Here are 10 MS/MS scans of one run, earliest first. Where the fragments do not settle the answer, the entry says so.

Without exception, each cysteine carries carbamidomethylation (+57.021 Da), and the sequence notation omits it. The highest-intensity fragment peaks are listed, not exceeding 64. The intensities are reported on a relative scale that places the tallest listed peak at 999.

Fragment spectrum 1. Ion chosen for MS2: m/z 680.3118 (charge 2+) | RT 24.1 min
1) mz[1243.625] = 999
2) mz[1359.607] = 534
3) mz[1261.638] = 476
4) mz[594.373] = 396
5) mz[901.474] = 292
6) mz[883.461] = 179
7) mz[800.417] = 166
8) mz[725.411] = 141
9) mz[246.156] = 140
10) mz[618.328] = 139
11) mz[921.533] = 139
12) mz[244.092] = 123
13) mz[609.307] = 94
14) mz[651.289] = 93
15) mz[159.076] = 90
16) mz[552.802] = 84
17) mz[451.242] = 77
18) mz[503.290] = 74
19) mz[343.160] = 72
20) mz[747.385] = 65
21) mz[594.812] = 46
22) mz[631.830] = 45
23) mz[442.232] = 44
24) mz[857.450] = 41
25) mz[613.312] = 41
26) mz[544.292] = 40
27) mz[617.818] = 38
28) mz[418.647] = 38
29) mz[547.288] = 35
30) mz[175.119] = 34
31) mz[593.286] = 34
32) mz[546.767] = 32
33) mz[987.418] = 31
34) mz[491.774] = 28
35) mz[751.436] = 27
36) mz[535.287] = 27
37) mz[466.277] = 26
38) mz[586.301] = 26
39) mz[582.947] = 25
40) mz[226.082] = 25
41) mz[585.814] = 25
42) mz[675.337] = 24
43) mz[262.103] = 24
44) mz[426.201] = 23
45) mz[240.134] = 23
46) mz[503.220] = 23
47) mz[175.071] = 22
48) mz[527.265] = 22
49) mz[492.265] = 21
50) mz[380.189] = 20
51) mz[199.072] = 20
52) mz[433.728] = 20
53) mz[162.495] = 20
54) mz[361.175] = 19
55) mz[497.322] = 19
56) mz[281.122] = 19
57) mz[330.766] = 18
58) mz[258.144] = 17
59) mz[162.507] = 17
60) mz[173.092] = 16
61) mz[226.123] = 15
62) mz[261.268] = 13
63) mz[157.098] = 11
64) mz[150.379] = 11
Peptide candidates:
* SSSVTS[+79.9663]IDKEAR (confidence 0.90)
* SSSVT[+79.9663]SIDKEAR (confidence 0.05)
Same sequence; the site is what is uncertain.
PTMs: phosphorylation on S6; Precursor error: +0.9 ppm; Cleavages seen: 7 of 11
Peak labels, assuming the first:
175.071: b2
175.119: y1
244.092: b3-18
246.156: y2
262.103: b3
343.160: b4-18
361.175: b4
451.242: y8-98^2
503.290: y4
544.292: y10-98^2
593.286: y10^2
618.328: y5
800.417: y7-98
901.474: y8-98
1359.607: precursor

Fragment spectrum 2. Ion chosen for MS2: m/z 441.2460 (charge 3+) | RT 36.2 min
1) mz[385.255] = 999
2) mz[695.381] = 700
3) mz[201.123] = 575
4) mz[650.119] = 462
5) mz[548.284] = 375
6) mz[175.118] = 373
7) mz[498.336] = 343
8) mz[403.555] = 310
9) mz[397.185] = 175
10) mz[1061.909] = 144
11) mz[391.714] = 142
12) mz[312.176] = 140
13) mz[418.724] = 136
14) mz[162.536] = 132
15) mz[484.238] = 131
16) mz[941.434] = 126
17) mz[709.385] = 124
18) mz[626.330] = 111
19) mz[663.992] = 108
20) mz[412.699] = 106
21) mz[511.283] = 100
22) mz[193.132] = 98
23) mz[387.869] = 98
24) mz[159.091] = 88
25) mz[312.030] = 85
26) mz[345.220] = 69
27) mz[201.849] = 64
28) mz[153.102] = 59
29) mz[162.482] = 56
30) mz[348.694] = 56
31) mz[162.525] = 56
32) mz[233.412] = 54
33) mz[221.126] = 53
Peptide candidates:
* SKVKS[+79.9663]VDLPIR (confidence 0.50)
* S[+79.9663]KVKSVDLPIR (confidence 0.40)
Same sequence; the site is what is uncertain.
Peak labels, assuming the first:
175.118: y1
193.132: y3^2
385.255: y3
412.699: b7^2
498.336: y4

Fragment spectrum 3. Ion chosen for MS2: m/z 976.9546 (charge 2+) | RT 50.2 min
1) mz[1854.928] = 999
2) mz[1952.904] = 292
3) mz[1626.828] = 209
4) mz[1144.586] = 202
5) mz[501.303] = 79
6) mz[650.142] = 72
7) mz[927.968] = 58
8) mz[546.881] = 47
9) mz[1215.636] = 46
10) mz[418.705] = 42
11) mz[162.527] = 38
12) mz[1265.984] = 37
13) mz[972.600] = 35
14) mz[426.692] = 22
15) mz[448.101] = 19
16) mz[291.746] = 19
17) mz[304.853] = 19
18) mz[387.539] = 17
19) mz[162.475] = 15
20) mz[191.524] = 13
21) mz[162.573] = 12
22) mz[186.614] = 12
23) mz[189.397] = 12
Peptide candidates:
* MPS[+79.9663]ITQAPSDKSEPVSAK (confidence 0.40)
* MPSIT[+79.9663]QAPSDKSEPVSAK (confidence 0.20)
Same sequence; the site is what is uncertain.
Peak labels, assuming the first:
501.303: y5
927.968: precursor-98^2
1144.586: y11
1215.636: y12
1626.828: y16-98
1952.904: precursor

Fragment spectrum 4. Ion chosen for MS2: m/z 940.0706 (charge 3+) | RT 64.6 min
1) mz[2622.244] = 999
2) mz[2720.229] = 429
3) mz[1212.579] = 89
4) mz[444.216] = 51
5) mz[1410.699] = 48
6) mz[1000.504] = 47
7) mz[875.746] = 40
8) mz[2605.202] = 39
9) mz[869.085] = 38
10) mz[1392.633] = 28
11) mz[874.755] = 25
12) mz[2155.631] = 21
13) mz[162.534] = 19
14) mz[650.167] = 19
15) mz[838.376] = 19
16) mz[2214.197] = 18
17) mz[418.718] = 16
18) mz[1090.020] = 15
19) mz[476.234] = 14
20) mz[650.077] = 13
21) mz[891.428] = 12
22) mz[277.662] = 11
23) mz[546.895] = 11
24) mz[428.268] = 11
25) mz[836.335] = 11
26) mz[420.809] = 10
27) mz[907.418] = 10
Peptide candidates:
* ARTDHGAEIVYQS[+79.9663]PDISMDGS[+79.9663]PRR (confidence 0.80)
* ARTDHGAEIVY[+79.9663]QSPDISMDGS[+79.9663]PRR (confidence 0.05)
Same sequence; the site is what is uncertain.
Peak labels, assuming the first:
277.662: y5-98^2
428.268: y3
444.216: b4
476.234: b9^2
838.376: b8
907.418: precursor-98^3
1000.504: y9-98
1212.579: y11-98
1410.699: b13-98

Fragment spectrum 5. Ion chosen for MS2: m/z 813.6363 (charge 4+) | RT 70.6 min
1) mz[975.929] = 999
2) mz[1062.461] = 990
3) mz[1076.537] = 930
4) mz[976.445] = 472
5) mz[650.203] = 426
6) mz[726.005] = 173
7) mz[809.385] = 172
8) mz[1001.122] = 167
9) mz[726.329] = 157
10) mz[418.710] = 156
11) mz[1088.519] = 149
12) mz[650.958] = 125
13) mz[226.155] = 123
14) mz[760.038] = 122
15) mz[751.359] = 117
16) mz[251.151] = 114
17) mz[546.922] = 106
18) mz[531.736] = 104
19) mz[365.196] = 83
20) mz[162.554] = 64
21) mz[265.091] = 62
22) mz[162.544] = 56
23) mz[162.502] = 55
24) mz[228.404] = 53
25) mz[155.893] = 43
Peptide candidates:
* LHNFHQLADPKPCFTFVHPTTDMNNNR (confidence 0.60)
Peak labels:
226.155: PK internal
251.151: b2
365.196: b3
531.736: y9^2
650.958: y16^3
726.005: y18^3
809.385: precursor-17^4
975.929: y16^2
1001.122: y25^3
1062.461: y9
1076.537: b9
1088.519: y18^2

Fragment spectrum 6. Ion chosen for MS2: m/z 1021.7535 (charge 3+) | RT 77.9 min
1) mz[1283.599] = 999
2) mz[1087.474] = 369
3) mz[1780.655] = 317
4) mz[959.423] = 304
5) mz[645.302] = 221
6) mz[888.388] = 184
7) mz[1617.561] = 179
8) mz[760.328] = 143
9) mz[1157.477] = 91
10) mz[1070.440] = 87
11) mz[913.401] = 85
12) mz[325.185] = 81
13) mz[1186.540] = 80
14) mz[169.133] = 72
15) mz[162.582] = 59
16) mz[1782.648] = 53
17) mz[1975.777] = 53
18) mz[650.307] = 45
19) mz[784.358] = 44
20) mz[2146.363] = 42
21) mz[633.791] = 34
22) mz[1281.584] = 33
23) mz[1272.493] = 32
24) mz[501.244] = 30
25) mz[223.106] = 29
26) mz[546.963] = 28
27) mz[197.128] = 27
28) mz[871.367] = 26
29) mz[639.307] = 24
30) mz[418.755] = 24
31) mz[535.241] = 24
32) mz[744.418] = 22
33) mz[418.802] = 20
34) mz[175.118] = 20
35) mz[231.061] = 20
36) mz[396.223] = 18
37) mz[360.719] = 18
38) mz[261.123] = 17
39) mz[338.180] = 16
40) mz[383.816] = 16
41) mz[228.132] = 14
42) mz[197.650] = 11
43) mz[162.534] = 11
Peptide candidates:
* SYTRFEEEDDDDDYPVQAQDGSYYR (confidence 0.99)
PTMs: none; Precursor error: +2.0 ppm; Cleavages seen: 15 of 24
Peak labels:
169.133: PV-28 internal
175.118: y1
197.128: PV internal
223.106: a2
228.132: VQ internal
231.061: DD internal
261.123: YP internal
325.185: PVQ internal
338.180: y2
396.223: PVQA internal
501.244: y3
535.241: y9-18^2
633.791: y11-17^2
639.307: PVQAQD internal
645.302: y5
760.328: y6
784.358: b6
871.367: y7-17
888.388: y7
913.401: b7
959.423: y8
1070.440: y9-17
1087.474: y9
1157.477: b9
1186.540: y10
1272.493: b10
1283.599: y11
1617.561: b13
1780.655: b14

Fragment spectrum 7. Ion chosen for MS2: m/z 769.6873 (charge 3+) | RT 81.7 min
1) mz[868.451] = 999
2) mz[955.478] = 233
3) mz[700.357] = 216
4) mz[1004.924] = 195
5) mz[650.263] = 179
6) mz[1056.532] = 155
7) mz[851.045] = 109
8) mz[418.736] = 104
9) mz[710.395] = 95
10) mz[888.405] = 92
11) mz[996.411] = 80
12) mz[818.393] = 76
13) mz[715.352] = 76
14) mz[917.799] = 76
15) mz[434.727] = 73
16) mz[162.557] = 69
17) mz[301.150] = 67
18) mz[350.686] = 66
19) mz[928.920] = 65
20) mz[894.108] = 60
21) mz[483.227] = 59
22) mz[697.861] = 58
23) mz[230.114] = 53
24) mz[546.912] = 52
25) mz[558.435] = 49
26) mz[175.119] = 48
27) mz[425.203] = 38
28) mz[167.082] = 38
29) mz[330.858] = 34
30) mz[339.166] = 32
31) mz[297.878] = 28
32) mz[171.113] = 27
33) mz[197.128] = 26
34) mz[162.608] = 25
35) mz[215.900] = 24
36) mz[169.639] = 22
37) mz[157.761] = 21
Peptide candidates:
* APSSAS[+79.9663]LSSAGPSATSPAPADLER (confidence 0.25)
* APS[+79.9663]SASLSSAGPSATSPAPADLER (confidence 0.15)
* APSS[+79.9663]ASLSSAGPSATSPAPADLER (confidence 0.15)
* APSSASLSS[+79.9663]AGPSATSPAPADLER (confidence 0.15)
Same sequence; the site is what is uncertain.
Peak labels, assuming the first:
175.119: y1
350.686: y6^2
434.727: y8^2
483.227: b6-98
700.357: y6
868.451: y8
955.478: y9
996.411: b11
1056.532: y10

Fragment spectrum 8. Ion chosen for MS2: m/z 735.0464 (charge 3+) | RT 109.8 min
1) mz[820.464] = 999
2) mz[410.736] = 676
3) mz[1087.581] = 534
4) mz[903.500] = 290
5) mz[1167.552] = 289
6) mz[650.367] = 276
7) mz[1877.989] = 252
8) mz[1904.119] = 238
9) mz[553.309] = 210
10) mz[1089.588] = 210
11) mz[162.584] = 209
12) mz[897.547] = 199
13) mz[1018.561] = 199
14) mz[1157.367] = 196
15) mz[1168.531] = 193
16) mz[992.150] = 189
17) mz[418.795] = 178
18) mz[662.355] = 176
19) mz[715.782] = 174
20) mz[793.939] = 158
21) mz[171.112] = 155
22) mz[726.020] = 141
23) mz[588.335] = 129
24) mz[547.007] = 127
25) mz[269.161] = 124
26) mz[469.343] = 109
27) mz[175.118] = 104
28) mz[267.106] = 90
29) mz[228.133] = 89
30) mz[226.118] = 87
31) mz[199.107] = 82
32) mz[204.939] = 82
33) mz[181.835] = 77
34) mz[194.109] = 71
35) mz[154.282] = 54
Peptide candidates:
* GIEPRPALS[+79.9663]PSPTPQINVHL (confidence 0.90)
PTMs: phosphorylation on S9; Precursor error: -1.1 ppm; Cleavages seen: 6 of 19
Peak labels:
171.112: b2
199.107: PT internal
226.118: PQ internal
228.133: IN internal
269.161: y2
410.736: y7^2
553.309: b5
650.367: b6
820.464: y7
903.500: b9-98
1018.561: y9
1087.581: b11-98
1167.552: b11-18
1168.531: b11-17

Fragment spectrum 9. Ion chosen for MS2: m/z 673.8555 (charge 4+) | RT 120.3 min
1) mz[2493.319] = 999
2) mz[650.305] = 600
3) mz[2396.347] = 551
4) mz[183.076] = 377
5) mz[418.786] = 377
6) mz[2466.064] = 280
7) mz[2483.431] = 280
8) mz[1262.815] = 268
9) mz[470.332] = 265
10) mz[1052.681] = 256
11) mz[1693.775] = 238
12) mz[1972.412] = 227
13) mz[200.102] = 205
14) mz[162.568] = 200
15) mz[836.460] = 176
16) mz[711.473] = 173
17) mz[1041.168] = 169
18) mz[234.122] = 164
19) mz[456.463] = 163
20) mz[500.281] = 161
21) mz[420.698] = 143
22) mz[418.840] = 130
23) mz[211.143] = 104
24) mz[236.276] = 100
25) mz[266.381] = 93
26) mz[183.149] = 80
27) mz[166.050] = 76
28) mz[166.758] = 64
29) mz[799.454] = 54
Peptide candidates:
* AQSS[+79.9663]SQFRSQDKPIELVQLPLLK (confidence 0.15)
* AQSSS[+79.9663]QFRSQDKPIELVQLPLLK (confidence 0.15)
* AQSSSQFRS[+79.9663]QDKPIELVQLPLLK (confidence 0.15)
* AQS[+79.9663]SSQFRSQDKPIELVQLPLLK (confidence 0.15)
Same sequence; the site is what is uncertain.
Peak labels, assuming the first:
183.076: b2-17
200.102: b2
470.332: y4
711.473: y6
1052.681: y9
1262.815: y11
2493.319: y21

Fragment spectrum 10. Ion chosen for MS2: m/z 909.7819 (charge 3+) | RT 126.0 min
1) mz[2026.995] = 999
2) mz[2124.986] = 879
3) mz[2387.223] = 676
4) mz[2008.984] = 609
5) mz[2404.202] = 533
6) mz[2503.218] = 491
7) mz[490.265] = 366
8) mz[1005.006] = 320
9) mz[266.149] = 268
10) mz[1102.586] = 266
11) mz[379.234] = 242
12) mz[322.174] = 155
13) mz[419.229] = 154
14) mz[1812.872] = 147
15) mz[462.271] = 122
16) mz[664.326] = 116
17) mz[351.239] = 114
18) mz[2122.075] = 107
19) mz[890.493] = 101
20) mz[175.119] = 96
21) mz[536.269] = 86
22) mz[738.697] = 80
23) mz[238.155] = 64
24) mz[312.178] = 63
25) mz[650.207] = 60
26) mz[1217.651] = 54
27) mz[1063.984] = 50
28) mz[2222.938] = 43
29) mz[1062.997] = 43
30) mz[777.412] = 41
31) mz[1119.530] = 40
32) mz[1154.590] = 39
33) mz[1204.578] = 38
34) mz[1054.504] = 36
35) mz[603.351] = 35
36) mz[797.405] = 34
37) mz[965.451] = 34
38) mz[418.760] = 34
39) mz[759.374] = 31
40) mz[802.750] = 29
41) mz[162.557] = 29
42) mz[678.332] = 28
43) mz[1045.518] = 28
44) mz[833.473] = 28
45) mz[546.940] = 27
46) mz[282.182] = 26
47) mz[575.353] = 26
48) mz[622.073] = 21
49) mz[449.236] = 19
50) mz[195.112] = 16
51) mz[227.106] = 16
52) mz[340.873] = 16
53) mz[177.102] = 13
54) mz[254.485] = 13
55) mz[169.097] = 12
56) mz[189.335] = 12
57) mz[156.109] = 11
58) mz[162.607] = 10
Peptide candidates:
* [-17.0265]-QIPPALPVSGNLS[+79.9663]SSNPDLLQSHHR (confidence 0.25)
* [-17.0265]-QIPPALPVSGNLSSS[+79.9663]NPDLLQSHHR (confidence 0.25)
* [-17.0265]-QIPPALPVSGNLSS[+79.9663]SNPDLLQSHHR (confidence 0.25)
* [-17.0265]-QIPPALPVS[+79.9663]GNLSSSNPDLLQSHHR (confidence 0.20)
Same sequence; the site is what is uncertain.
Peak labels, assuming the first:
169.097: PA internal
175.119: y1
195.112: PP internal
266.149: PPA internal
282.182: PAL internal
312.178: y2
322.174: b3
379.234: IPPA internal
419.229: b4
449.236: y3
462.271: a5
490.265: b5
536.269: y4
575.353: a6
603.351: b6
664.326: y5
777.412: y6
890.493: y7
1062.997: y19^2
1102.586: y9
1119.530: y20^2
1154.590: y22-98^2
2026.995: y19-98
2124.986: y19
2503.218: y23

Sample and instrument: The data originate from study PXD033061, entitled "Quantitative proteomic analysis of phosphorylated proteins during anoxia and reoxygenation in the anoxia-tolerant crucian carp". The biological source of the sample is Carassius carassius. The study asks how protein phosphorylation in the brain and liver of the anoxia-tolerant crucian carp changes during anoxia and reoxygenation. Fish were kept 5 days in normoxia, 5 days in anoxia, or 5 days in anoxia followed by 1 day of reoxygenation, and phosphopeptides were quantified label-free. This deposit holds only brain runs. Experimental condition: material: brain; extract: phosphopeptides (TiO2 enrichment). Enzymatic digestion was performed using trypsin. Instrument | Q Exactive.